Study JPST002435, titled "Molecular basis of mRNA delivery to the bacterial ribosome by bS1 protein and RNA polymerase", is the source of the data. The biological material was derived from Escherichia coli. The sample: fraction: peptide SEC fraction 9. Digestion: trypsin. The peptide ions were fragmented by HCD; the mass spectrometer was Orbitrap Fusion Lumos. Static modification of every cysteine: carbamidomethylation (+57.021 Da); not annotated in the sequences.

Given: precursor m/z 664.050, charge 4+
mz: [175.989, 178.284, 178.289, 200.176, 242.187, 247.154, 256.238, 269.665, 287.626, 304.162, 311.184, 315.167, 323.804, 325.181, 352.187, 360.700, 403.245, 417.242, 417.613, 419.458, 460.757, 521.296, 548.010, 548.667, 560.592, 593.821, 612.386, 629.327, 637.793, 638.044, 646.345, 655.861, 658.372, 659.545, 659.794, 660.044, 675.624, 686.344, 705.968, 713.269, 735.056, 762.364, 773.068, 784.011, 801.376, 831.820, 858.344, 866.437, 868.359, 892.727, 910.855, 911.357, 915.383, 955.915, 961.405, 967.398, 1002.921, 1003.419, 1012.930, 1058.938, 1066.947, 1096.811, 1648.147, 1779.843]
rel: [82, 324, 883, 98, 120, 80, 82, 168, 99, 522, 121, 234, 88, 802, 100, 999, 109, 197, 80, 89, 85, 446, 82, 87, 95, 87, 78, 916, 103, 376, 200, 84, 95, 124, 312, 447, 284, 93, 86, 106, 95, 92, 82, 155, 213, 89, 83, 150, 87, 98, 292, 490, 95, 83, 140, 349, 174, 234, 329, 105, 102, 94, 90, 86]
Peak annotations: [(304.162, "y2"), (315.167, "y5++"), (325.181, "b5++"), (352.187, "b6-NH3++"), (360.700, "b6++"), (417.242, "b7++"), (460.757, "b8++"), (521.296, "b4"), (629.327, "y5"), (659.545, "prec-H2O++++"), (659.794, "prec-NH3++++"), (660.044, "prec-NH3++++ isotope"), (675.624, "b17+++"), (686.344, "b12-H2O++"), (784.011, "b20+++"), (801.376, "y7"), (831.820, "y13++"), (910.855, "y15++"), (911.357, "y15++ isotope"), (961.405, "y8"), (967.398, "y16++"), (1002.921, "y17++"), (1003.419, "y17++ isotope"), (1012.930, "b17++"), (1066.947, "y18++")]
Best candidate: RLNHQAISATHCCE[+14.0157]CGDPIDER (40%)